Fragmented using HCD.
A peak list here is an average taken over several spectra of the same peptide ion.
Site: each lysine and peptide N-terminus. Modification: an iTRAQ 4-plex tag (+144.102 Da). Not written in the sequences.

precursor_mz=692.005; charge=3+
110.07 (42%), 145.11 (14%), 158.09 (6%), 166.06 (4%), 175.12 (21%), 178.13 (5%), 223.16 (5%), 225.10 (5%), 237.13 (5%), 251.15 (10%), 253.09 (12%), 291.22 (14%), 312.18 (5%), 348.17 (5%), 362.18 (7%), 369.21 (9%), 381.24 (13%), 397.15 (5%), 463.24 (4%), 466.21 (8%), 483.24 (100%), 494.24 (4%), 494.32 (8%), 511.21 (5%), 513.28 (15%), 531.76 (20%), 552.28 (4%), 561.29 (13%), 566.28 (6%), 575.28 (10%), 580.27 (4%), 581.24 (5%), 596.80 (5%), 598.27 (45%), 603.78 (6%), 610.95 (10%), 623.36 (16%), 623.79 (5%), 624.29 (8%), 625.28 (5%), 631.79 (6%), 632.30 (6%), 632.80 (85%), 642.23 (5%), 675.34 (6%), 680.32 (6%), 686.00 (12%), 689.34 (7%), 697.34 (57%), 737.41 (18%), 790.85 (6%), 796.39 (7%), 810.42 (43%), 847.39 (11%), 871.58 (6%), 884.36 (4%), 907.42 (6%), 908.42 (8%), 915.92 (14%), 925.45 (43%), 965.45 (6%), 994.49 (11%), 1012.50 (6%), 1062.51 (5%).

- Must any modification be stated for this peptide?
  Nope.

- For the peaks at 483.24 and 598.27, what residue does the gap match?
  With a residue mass of 115.03, aspartate (D) matches the gap of 115.03.

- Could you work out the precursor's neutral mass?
  Result 2072.993 Da; calc: (m/z − 1.00728) × 3.

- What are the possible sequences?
  VHLENMGSHDIVDGNHR
Confidence in the match: confident, 99%

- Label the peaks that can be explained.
  110.07 [imm(H)]; 145.11 [cleaved tag]; 158.09 [y1-NH3]; 175.12 [y1]; 223.16 [internal HL-CO]; 225.10 [internal SH]; 251.15 [internal HL]; 253.09 [internal HD]; 312.18 [y2]; 369.21 [b5 2+]; 381.24 [b2]; 397.15 [internal GSHD]; 463.24 [b7 2+]; 466.21 [y4-NH3]; 483.24 [y4]; 494.24 [internal HLEN]; 494.32 [b3]; 531.76 [y9 2+]; 566.28 [b9-H2O 2+]; 575.28 [b9 2+]; 581.24 [y5-NH3]; 598.27 [y5]; 603.78 [y11 2+]; 610.95 [y16 3+]; 623.36 [b4]; 623.79 [b10-H2O 2+]; 624.29 [b10-NH3 2+]; 632.80 [b10 2+]; 686.00 [p-H2O 3+]; 689.34 [b11 2+]; 697.34 [y6]; 737.41 [b5]; 790.85 [y14 2+]; 796.39 [b13 2+]; 810.42 [y7]; 847.39 [y15 2+]; 915.92 [y16 2+]; 994.49 [b8-H2O]; 1012.50 [b8]; 1062.51 [y9]